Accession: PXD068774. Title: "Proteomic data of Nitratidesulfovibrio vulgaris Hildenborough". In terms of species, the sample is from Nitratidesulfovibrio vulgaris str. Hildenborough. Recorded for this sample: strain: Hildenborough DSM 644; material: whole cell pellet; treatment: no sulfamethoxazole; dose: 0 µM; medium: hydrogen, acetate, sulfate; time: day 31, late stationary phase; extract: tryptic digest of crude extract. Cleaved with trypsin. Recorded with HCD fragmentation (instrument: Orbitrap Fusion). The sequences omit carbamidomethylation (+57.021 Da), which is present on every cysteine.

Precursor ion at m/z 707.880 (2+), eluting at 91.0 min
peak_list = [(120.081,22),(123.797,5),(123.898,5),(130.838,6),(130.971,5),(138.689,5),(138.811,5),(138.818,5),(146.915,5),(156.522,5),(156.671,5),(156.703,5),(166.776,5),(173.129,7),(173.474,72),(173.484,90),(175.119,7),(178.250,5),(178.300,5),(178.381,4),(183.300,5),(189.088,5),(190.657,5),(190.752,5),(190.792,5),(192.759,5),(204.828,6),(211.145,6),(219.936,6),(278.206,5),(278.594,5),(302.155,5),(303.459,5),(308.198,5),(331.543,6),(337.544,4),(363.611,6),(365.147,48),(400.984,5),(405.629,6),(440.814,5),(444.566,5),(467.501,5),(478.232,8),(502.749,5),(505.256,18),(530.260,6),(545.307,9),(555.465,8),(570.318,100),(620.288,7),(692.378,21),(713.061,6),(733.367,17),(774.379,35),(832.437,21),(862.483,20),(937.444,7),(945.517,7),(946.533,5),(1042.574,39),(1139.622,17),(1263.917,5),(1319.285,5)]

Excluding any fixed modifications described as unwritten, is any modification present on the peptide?
No, nothing to report.

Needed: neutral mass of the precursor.
The m/z less the proton mass (1.00728), all multiplied by 2, is 1413.745 Da.

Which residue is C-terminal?
Arginine, written R.

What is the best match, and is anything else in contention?
AGFPPLVIDAAGMR (secure)

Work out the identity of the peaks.
y1 +R: 175.119
y5: 505.256
y6 +D: 620.288
y7 +I: 733.367
y8 +V: 832.437
y9 +L: 945.517
y10 +P: 1042.574
y11 +P: 1139.622
y11 2+: 570.318
internal-PPL: 308.198
imm. F: 120.081

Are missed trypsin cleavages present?
It has none.

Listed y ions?
y1, y5, y6, y7, y8, y9, y10 and y11.

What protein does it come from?
3-phosphoshikimate 1-carboxyvinyltransferase (aroA, Q72EV5), residues 137 to 150.

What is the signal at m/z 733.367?
m/z 733.367 is y7: the last 7 residues (IDAAGMR), charge 1+.